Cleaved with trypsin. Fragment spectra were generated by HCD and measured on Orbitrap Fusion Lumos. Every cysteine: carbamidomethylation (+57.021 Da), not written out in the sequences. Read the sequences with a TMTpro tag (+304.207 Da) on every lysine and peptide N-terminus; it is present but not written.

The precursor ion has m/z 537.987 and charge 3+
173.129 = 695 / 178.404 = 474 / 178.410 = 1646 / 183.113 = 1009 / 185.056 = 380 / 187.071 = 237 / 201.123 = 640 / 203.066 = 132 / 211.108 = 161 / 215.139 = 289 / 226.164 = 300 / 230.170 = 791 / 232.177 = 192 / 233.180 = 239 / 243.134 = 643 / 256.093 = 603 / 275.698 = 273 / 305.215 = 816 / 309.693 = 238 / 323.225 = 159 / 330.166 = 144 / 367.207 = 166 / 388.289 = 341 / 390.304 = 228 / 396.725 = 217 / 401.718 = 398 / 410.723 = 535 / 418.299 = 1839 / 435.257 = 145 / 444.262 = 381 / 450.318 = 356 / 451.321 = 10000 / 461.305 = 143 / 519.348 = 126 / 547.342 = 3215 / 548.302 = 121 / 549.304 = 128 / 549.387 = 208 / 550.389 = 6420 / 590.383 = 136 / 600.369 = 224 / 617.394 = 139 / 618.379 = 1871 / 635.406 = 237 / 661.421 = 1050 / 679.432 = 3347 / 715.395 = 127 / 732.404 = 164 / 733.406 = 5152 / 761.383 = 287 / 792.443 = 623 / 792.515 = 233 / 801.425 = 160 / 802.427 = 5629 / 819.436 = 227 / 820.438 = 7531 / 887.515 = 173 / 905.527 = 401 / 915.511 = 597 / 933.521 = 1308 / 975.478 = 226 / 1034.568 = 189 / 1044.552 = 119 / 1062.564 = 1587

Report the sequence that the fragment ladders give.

In neutral form, the 3+ precursor at m/z 537.987 has a mass of 1610.939 Da.

y-ion series, C-terminus onward, starting at 19.018 (water plus a proton):
y1 451.321: +432.303 = K(+304.21)
y2 550.389: +99.068 = V
y3 679.432: +129.043 = E
y4 792.515: +113.083 = L/I
Going from the last y ion to the whole peptide (MH+): 819.43 = an unassigned stretch

b ladder (N-terminus first), start = proton (1.007):
b1 418.299: +417.292 = L/I with the terminal +304.21
b2 547.342: +129.043 = E
b3 618.379: +71.037 = A
b4 733.406: +115.027 = D
b5 820.438: +87.032 = S
b6 933.521: +113.083 = L/I
b7 1062.564: +129.043 = E
Final b -> MH+ less water: 531.37 = a gap (could be K(+304.21) + V, in either order)

It matches LEADSLEVK, which is 1610.938 Da by calculation. Telling L from I takes more than these masses.

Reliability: 0.99
Identified fragments: y1 at 451.321, b5 at 820.438, y2 at 550.389, b5-H2O at 802.427, b4 at 733.406, y3 at 679.432, b2 at 547.342, b3 at 618.379, b1 at 418.299, b7 at 1062.564, b6 at 933.521, y3-H2O at 661.421, int(SL-H2O) at 183.113, tag ion at 305.215, int(SL-CO) at 173.129, int(LE) at 243.134, int(SL) at 201.123, a5 at 792.443, b6-H2O at 915.511, a6 at 905.527, int(DS-H2O) at 185.056, y1^2+ at 226.164, int(LE-CO) at 215.139, y2^2+ at 275.698, int(AD) at 187.071, y4 at 792.515, a1 at 390.304, b3-H2O at 600.369, a7 at 1034.568, int(SLE) at 330.166, a3 at 590.383, int(DS) at 203.066, b4-H2O at 715.395, a2 at 519.348, b7-H2O at 1044.552